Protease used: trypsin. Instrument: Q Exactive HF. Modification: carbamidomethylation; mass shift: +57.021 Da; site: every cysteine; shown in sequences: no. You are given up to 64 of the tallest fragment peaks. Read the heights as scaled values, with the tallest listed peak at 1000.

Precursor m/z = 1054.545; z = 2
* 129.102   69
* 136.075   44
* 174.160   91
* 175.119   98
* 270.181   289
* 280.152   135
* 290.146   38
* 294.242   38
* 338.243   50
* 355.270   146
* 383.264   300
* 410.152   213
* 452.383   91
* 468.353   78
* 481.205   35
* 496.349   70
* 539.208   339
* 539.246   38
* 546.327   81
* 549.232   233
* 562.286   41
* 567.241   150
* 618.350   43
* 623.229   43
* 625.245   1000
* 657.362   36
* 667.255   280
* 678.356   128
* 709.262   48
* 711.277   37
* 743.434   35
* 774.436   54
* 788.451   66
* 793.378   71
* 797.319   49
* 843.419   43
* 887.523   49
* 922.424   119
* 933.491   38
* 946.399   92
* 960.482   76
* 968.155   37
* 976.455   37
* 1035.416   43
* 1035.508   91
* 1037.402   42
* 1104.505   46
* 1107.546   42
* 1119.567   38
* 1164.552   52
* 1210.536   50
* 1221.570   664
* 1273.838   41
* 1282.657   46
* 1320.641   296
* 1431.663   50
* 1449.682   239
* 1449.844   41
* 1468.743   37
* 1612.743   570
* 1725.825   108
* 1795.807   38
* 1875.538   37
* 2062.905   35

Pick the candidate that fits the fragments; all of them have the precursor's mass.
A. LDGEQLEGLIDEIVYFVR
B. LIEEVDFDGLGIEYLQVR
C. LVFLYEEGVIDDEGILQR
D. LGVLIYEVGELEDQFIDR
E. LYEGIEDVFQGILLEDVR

The answer is D. The b and y ion matches total 1 for A, 1 for B, 1 for C, 17 for D and 1 for E.

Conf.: 0.99
Labelled peaks:
immonium Y 136.075
y1 175.119
b3 270.181
y2 290.146
a4 355.270
b4 383.264
a5 468.353
b5 496.349
y5 678.356
b7 788.451
y6 793.378
b8 887.523
y7 922.424
y16-18^2+ 960.482
y8 1035.508
y9 1164.552
y10 1221.570
y11 1320.641
y12-18 1431.663
y12 1449.682
y13 1612.743
y14 1725.825